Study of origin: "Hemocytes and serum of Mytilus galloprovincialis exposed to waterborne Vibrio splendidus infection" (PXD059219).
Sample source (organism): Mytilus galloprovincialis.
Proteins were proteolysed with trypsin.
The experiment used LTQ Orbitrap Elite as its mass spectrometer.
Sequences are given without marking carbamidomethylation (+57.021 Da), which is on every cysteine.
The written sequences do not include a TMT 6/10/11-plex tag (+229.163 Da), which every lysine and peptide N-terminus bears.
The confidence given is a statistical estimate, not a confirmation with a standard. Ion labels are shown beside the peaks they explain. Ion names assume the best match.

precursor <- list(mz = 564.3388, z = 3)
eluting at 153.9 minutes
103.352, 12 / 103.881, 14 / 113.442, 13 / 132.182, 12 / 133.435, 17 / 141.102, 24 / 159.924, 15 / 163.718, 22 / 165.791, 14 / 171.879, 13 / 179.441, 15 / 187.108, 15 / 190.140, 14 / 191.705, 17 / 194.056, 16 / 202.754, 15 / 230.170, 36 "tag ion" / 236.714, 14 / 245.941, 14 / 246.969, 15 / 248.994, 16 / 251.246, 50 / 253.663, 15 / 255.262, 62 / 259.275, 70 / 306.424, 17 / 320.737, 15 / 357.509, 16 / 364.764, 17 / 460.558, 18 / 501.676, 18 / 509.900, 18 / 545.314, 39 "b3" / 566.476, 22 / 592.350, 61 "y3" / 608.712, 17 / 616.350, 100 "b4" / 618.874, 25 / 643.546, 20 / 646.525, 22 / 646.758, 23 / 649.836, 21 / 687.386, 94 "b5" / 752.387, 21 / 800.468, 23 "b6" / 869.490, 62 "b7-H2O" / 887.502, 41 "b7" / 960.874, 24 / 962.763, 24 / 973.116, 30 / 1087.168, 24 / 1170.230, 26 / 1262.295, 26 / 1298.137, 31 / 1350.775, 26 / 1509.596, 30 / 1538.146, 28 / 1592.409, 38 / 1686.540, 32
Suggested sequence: SVEAALSVLSEK
Reliability: 0.99
Mods: only the fixed ones
Calculated monoisotopic mass: 1689.9918 Da
Backbone bonds with an ion: 6 of 11
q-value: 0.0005
From protein: Coiled-coil domain-containing protein (MGAL_10B045617, A0A8B6H8A5)
Location: 156-167
Taxon: Mytilus galloprovincialis
Neutral mass: 1689.995 Da